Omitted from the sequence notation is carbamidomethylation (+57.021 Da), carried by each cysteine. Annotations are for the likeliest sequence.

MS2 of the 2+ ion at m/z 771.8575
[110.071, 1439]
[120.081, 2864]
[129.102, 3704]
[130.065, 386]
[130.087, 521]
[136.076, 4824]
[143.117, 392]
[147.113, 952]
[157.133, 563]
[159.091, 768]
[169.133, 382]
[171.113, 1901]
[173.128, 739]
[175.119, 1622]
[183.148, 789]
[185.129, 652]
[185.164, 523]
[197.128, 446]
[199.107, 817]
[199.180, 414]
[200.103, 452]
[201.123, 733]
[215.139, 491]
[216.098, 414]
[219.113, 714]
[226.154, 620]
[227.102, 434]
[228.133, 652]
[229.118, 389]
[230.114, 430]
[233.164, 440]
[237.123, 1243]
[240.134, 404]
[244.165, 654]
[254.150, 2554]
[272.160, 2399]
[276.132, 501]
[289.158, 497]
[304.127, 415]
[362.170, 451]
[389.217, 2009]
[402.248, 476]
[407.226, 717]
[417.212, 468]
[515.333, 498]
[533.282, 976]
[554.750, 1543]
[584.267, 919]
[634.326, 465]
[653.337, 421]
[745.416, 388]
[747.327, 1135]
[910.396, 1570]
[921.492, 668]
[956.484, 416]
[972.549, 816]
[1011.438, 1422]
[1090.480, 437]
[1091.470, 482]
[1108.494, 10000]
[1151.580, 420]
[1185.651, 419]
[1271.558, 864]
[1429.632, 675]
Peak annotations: [(175.119, "y1"), (584.267, "y4"), (747.327, "y5"), (910.396, "y6"), (1011.438, "y7"), (1108.494, "y8"), (554.750, "y8^2"), (1271.558, "y9"), (1429.632, "y11"), (171.113, "b2"), (272.160, "b3"), (1090.480, "y8-H2O"), (1091.470, "y8-NH3"), (254.150, "b3-H2O"), (417.212, "b4-H2O"), (143.117, "a2"), (244.165, "a3"), (199.107, "int. PT"), (362.170, "int. TYP"), (120.081, "Imm-F"), (136.076, "Imm-Y")]
Hits:
1. IGTYPTYYFMMR (99%)
Modifications: none | Monoisotopic mass: 1541.7047 Da | Mass error: -2.8 ppm | Protein match: Uncharacterized protein (A0A7M7IP25) | Taxon: Nasonia vitripennis

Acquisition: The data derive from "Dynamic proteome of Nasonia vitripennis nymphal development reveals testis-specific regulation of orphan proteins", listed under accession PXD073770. The sample derives from Nasonia vitripennis. Digestion enzyme: trypsin. Tandem mass spectra were obtained on Q Exactive HF.